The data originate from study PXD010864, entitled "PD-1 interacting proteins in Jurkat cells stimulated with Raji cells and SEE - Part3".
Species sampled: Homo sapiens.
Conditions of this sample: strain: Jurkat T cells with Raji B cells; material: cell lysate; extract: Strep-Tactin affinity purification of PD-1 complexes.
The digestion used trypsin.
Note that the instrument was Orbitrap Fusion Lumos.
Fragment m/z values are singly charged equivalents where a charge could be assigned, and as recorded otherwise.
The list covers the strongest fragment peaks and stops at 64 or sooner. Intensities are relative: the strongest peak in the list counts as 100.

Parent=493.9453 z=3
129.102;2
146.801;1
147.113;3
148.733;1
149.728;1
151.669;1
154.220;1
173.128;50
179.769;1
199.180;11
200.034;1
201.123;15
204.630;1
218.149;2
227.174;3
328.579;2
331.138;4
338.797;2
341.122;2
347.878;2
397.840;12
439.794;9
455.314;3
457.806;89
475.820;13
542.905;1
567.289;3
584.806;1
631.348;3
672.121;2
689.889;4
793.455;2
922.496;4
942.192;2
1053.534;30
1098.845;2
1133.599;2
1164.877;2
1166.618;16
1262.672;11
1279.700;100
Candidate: no confident match
Measured neutral mass: 1478.814 Da